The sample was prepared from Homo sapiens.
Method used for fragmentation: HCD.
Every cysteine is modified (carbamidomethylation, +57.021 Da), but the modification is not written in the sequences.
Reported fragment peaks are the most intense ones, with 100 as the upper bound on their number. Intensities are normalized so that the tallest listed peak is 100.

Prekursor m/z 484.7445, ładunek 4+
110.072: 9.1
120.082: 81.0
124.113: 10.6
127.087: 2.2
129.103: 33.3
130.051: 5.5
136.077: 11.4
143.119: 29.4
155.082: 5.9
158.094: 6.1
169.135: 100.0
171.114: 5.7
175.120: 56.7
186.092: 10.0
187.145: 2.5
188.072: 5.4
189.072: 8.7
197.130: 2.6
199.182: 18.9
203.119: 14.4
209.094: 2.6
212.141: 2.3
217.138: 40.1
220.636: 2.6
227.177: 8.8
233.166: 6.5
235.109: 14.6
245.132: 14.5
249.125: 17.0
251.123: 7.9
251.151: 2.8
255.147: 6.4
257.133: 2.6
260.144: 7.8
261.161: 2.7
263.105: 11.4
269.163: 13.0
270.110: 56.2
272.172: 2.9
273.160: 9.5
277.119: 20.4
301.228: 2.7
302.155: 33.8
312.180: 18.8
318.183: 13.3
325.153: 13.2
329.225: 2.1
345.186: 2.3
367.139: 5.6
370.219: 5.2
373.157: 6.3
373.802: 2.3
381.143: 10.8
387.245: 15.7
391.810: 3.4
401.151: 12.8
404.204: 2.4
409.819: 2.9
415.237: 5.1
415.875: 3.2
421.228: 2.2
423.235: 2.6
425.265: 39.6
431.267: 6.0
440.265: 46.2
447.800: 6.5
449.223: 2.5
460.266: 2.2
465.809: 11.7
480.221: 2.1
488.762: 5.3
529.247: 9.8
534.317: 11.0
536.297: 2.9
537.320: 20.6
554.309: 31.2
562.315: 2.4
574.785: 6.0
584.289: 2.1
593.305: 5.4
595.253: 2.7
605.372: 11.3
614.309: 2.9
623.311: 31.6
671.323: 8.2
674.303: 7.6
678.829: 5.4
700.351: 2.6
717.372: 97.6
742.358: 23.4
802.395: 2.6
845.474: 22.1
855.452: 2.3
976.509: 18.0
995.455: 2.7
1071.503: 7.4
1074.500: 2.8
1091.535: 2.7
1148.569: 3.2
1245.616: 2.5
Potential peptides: {"LMGLFEPGDMKYEIHR": 0.99}
Theoretical neutral mass: 1934.9383 Da
Error: +5.5 ppm
Bond coverage: 14 of 15
Neutral mass: 1934.949 Da
Peak identities:
175.120 → y1
312.180 → y2
425.265 → y3
554.309 → y4
717.372 → y5
845.474 → y6
423.235 → y6++
976.509 → y7
488.762 → y7++
1091.535 → y8
1148.569 → y9
574.785 → y9++
1245.616 → y10
623.311 → y10++
415.875 → y10+++
245.132 → b2
302.155 → b3
415.237 → b4
562.315 → b5
158.094 → y1-NH3
536.297 → y4-H2O
700.351 → y5-NH3
1074.500 → y8-NH3
614.309 → y10-H2O++
678.829 → y11-H2O++
217.138 → a2
387.245 → a4
534.317 → a5
127.087 → int(PG-CO)
143.119 → int(GL-CO)
155.082 → int(PG)
171.114 → int(GL)
189.072 → int(MG)
233.166 → int(LF-CO)
249.125 → int(FE-CO)
251.151 → int(IH)
260.144 → int(MK)
261.161 → int(LF)
270.110 → int(PGD)
277.119 → int(FE)
318.183 → int(GLF)
401.151 → int(PGDM)
449.223 → int(MGLF)
529.247 → int(PGDMK)
110.072 → Imm-H
120.082 → Imm-F
136.077 → Imm-Y